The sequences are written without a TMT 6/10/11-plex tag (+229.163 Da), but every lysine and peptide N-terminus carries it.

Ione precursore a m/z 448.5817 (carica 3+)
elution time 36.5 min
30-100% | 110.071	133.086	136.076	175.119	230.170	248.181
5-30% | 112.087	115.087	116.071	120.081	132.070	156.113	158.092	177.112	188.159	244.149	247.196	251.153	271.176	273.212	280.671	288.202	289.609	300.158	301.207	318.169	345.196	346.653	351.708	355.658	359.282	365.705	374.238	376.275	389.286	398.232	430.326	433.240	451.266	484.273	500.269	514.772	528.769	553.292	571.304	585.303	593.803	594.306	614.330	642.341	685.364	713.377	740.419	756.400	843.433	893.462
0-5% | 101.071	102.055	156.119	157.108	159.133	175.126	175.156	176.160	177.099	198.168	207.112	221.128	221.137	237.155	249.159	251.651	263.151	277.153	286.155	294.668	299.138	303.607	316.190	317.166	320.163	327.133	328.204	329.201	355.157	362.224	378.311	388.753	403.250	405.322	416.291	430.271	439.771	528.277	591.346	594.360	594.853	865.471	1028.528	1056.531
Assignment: DRSAAYYLR
How sure: 0.99
PTMs: only the fixed ones
Formula: C57[13C]4H95N16[15N]O17
Precursor error: +2.7 ppm
Share of listed intensity explained: 50%
Bonds covered: 8 of 8
Source protein: S-adenosylmethionine synthase (MAT, Q9GN14)
Species: Plasmodium falciparum
Order not shown by the fragments: none
Fragment assignments:
175.119,y1 +R
288.202,y2 +L
451.266,y3 +Y
614.330,y4 +Y
685.364,y5 +A
756.400,y6 +A
843.433,y7 +S
500.269,y8++ +R
345.196,b1 +D
251.153,b2++ +R
294.668,b3++ +S
365.705,b5++ +AA
893.462,b6 +Y
1056.531,b7 +Y
528.769,b7++
585.303,b8++ +L
157.108,y1-H2O
158.092,y1-NH3
271.176,y2-NH3
484.273,b2-NH3
571.304,b3-NH3
286.155,b3-NH3++
642.341,b4-NH3
713.377,b5-NH3
865.471,a6
1028.528,a7
249.159,internal YL-CO
277.153,internal YL
299.138,internal YY-CO
327.133,internal YY
112.087,immonium R-NH3
136.076,immonium Y
230.170,whole tag

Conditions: The specimen is from Plasmodium falciparum. Conditions of this sample: material: schizont-infected erythrocytes; genotype: PfAIP-2xFKBP-GFP with mCherry-FRB-BirA* ligase; extract: streptavidin enrichment of biotinylated proteins; method: TMT labelling, nanoLC-MS/MS Q Exactive Plus, positive DDA; mixed samples: rapalog-treated and untreated. The protease used was trypsin.